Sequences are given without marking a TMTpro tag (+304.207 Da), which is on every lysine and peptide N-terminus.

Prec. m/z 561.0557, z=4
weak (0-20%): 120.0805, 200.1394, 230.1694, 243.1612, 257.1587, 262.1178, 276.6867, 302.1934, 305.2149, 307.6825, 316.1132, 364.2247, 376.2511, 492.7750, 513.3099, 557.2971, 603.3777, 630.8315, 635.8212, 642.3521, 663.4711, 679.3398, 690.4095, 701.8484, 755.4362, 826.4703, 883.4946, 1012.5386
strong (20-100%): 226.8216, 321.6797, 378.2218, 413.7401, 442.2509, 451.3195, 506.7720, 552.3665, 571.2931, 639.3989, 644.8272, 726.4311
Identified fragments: 120.0805: F immonium; 257.1587: b2++; 262.1178: internal FN; 276.6867: y2++; 305.2149: tag ion; 316.1132: internal GEE; 321.6797: b3++; 376.2511: b1; 378.2218: b4++; 413.7401: b5++; 442.2509: b6++; 451.3195: y1; 506.7720: b7++; 513.3099: b2; 552.3665: y2; 571.2931: b8++; 635.8212: b9-H2O++; 639.3989: y3; 642.3521: b3; 644.8272: b9++; 701.8484: b10++; 726.4311: y4; 755.4362: b4; 826.4703: b5; 883.4946: b6; 1012.5386: b7
Peptide candidates:
1. AHEIAGEEFNLSSTK, 99%
Elemental formula: C86[13C]14H159N21[15N]4O32
Monoisotopic mass: 2240.1934 Da
Explained intensity: 82%
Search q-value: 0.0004
Measured neutral mass: 2240.194 Da
Stretches of unproven order: none

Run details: Digestion: trypsin. The measurements were made on Orbitrap Fusion Lumos.